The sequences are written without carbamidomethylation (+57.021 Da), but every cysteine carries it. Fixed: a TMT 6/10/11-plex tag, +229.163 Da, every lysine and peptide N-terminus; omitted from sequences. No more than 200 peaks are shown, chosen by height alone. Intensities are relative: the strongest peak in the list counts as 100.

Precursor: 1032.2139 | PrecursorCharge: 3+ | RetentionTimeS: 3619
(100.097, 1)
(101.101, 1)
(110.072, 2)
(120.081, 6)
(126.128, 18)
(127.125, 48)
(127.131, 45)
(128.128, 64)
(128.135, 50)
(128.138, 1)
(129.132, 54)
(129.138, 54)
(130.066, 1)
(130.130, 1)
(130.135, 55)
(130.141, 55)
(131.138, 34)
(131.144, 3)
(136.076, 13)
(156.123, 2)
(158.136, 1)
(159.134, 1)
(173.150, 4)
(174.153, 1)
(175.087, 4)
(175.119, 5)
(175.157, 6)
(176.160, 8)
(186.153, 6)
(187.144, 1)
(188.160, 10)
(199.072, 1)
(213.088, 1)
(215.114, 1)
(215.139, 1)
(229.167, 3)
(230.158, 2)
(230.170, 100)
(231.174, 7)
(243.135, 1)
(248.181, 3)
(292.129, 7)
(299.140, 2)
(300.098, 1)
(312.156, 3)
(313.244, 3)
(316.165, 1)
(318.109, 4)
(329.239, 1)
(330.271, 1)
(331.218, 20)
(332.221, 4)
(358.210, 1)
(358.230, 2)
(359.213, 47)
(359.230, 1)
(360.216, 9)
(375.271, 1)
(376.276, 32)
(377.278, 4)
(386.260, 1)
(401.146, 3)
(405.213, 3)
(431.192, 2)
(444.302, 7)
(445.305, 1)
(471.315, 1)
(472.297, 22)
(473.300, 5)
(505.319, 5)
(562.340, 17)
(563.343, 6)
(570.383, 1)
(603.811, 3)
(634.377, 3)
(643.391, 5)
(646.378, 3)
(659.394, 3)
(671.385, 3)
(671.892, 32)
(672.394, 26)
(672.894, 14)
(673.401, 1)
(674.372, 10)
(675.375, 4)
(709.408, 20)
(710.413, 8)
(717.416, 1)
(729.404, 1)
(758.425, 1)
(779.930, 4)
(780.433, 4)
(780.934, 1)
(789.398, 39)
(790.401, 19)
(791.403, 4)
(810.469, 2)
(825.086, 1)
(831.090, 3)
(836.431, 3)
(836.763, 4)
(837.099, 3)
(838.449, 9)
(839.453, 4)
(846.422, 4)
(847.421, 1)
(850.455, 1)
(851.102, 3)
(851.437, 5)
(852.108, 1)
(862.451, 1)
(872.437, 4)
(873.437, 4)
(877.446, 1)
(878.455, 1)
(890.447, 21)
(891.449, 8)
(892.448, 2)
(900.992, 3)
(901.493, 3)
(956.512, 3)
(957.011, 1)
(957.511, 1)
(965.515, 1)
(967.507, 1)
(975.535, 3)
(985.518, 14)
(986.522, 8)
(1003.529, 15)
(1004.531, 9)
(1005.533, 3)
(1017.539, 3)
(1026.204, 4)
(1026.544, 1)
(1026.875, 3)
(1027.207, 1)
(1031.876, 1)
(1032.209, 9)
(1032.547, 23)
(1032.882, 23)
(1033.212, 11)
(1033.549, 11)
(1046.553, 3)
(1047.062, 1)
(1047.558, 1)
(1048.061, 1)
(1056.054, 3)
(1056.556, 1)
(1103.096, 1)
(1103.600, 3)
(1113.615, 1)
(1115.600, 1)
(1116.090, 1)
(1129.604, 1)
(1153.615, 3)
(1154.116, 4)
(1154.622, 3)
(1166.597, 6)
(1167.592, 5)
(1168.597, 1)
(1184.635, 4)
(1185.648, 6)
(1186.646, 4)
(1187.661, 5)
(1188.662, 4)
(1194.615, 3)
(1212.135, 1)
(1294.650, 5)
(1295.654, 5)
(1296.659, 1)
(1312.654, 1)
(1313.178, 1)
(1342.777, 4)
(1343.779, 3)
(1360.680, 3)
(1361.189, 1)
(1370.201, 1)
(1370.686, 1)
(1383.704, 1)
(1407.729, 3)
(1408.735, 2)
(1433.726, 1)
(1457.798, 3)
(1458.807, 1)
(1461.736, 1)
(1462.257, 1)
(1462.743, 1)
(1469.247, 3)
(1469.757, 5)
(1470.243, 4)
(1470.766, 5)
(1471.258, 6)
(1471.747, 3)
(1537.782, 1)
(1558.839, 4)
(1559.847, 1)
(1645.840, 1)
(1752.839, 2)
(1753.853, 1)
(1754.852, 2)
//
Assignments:
y1	376.276
y2	505.319
y3	562.340
y4	709.408
y5	838.449
y6	985.518
y7	1342.777
y7++	671.892
y8	1457.798
y8++	729.404
y9	1558.839
y9++	779.930
y11++	900.992
y13++	1046.553
y14++	1103.096
y15++	1153.615
b1	359.213
b2	472.297
b3	674.372
b4	789.398
b5	890.447
b6	1003.529
b7	1166.597
b8	1294.650
b9	1407.729
b12	1752.839
y6-H2O	967.507
y12-NH3++	956.512
b5-H2O	872.437
a1	331.218
a2	444.302
a3	646.378
a5	862.451
a6	975.535
p-H2O+++	1026.204
p+++	1032.209
int TL-CO	187.144
int TL	215.139
int LE	243.135
int YQ	292.129
int LW[Oxidation]	316.165
int W[Oxidation]D	318.109
int LYQ	405.213
int LW[Oxidation]D	431.192
int KFE	634.377
Imm-F	120.081
Imm-Y	136.076
tag ion	230.170
tag reporter	126.128
tag reporter	127.125
tag reporter	127.131
tag reporter	128.128
tag reporter	128.135
tag reporter	128.138
tag reporter	129.132
tag reporter	129.138
tag reporter	130.130
tag reporter	130.135
tag reporter	130.141
tag reporter	131.138
tag reporter	131.144
tag ion iso1	231.174
a1 iso1	332.221
b1 iso1	360.216
y1 iso1	377.278
a2 iso1	445.305
b2 iso1	473.300
y3 iso1	563.343
y7++ iso1	672.394
y7++ iso2	672.894
y7++ iso3	673.401
b3 iso1	675.375
y4 iso1	710.413
y9++ iso1	780.433
y9++ iso2	780.934
b4 iso1	790.401
b4 iso2	791.403
y5 iso1	839.453
b5-H2O iso1	873.437
b5 iso1	891.449
b5 iso2	892.448
y11++ iso1	901.493
y12-NH3++ iso1	957.011
y12-NH3++ iso2	957.511
y6 iso1	986.522
b6 iso1	1004.531
b6 iso2	1005.533
p-H2O+++ iso1	1026.544
p-H2O+++ iso2	1026.875
p-H2O+++ iso3	1027.207
p+++ iso1	1032.547
p+++ iso2	1032.882
p+++ iso3	1033.212
y13++ iso1	1047.062
y13++ iso2	1047.558
y13++ iso3	1048.061
y14++ iso1	1103.600
y15++ iso1	1154.116
y15++ iso2	1154.622
b7 iso1	1167.592
b7 iso2	1168.597
b8 iso1	1295.654
b8 iso2	1296.659
y7 iso1	1343.779
b9 iso1	1408.735
y8 iso1	1458.807
y9 iso1	1559.847
b12 iso1	1753.853
b12 iso2	1754.852
Candidate sequences:
* ELW[Oxidation]DTLYQLETDKFEFGEK (good)
Formula: C135[13C]12H219N26[15N]3O43 | Error: +1.4 ppm | Share of listed intensity explained: 85% | Bonds covered: 18 of 18 | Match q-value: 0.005 | Source protein: Troponin T, fast skeletal muscle (Tnnt3, Q9QZ47) | Organism: Mus musculus | Precursor neutral mass: 3093.620 Da | Order not shown by the fragments: none

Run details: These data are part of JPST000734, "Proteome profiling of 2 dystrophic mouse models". Species of origin: Mus musculus. Sample details: strain: C57BL/6 background; material: tibialis anterior muscle; health: mixed: healthy and Duchenne muscular dystrophy models; time: 16 weeks of age; multiplexed genotypes: wild type, mdx, mdx52 (3 mice each); fraction: IEF fraction 25. Cleavage enzyme: trypsin. Mass spectrometer Q Exactive, fragmentation HCD.